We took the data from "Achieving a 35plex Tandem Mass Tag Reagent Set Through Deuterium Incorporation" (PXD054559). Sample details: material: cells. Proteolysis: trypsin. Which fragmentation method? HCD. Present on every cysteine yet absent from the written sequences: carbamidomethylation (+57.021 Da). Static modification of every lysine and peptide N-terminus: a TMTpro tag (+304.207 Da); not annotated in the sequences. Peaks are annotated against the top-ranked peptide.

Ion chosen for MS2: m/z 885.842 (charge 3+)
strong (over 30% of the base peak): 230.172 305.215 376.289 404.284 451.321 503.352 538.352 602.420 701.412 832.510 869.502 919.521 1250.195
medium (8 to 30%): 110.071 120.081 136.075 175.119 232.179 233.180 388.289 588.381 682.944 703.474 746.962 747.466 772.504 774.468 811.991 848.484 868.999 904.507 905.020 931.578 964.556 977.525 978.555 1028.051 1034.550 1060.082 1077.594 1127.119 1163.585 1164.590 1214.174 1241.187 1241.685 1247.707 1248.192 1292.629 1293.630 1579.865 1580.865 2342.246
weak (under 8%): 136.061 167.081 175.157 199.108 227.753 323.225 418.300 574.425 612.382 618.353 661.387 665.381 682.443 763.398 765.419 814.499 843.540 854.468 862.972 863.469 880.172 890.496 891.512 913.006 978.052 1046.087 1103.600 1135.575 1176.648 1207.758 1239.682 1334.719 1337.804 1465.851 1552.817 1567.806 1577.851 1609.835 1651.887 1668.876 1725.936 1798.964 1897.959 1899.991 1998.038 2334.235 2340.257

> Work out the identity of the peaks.
451.321: y1
538.352: y2
701.412: y3
848.484: y4
919.521: y5
1034.550: y6
1163.585: y7
1292.629: y8
862.972: y9++
404.284: b1
503.352: b2
602.420: b3
703.474: b4
832.510: b5
931.578: b6
682.443: b7++
746.962: b8++
868.999: b10++
978.052: b12++
814.499: b5-H2O
376.289: a1
574.425: a3
880.172: p-NH3+++
120.081: imm(F)
136.075: imm(Y)
305.215: tag ion
682.944: b7++ isotope
747.466: b8++ isotope
863.469: y9++ isotope
869.502: b10++ isotope
1164.590: y7 isotope
1293.630: y8 isotope

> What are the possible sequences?
VVVTEVKEEDAFYSK
ID confidence: 0.99
Other contenders: none found

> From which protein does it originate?
Nuclear pore complex protein Nup50 (NUP50, Q9UKX7), residues 347 to 361.

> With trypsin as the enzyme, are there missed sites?
1 (after K7).

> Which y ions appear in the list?
y1, y2, y3, y4, y5, y6, y7, y8 and y9.

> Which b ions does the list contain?
b1, b2, b3, b4, b5, b6, b7, b8, b10 and b12.